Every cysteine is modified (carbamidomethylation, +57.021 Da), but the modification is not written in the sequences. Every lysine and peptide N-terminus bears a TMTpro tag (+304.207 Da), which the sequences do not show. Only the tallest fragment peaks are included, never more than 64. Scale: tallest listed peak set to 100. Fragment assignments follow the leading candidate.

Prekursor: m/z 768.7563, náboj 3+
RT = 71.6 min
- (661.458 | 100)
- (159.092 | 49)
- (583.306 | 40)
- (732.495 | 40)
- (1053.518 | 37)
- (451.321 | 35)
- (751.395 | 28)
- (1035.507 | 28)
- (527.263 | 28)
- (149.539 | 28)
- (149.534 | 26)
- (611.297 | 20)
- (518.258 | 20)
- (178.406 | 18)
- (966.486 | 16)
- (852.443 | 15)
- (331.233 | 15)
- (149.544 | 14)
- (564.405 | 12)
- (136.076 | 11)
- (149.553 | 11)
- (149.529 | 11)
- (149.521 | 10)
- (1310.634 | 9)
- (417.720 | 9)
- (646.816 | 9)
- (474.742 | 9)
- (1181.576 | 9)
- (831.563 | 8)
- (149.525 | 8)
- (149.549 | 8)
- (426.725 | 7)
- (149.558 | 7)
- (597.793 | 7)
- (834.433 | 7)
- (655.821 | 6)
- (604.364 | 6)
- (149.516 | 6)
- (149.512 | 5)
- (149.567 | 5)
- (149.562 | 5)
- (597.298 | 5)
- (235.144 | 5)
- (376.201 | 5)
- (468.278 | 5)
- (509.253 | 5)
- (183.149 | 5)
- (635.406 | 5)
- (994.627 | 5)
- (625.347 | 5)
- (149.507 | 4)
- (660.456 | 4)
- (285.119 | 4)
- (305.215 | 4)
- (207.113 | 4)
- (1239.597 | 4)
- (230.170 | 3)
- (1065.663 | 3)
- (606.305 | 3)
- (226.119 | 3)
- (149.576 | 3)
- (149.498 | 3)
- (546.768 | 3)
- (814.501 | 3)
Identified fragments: 451.32 (y_1) | 564.41 (y_2) | 661.46 (y_3) | 331.23 (y_3^2+) | 732.50 (y_4) | 831.56 (y_5) | 994.63 (y_6) | 1065.66 (y_7) | 468.28 (b_1) | 583.31 (b_2) | 751.40 (b_4) | 852.44 (b_5) | 966.49 (b_6) | 1053.52 (b_7) | 1239.60 (b_8) | 1310.63 (b_9) | 834.43 (b_5-18) | 1035.51 (b_7-18) | 136.08 (Imm-Y) | 159.09 (Imm-W) | 305.22 (intact tag)
What it could be:
1. YDPATNSWAYVAPLK (prob. 0.99)
Modified residues: only the fixed ones | Chemical formula: C96[13C]14H164N20[15N]4O29 | Monoisotopic mass: 2303.2447 Da | Error: +1.0 ppm | Intensity explained: 56% | Bond coverage: 13 of 14 | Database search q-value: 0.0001 | Source protein: Kelch-like protein 22 (KLHL22, Q53GT1) | Organism: Homo sapiens | Stretches of unproven order: P3-A4

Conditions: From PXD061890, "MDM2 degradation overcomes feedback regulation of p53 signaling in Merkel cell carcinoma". Sample origin: Homo sapiens. Cleavage enzyme: trypsin. Peptides were fragmented with HCD and the spectra were recorded on Orbitrap Fusion Lumos.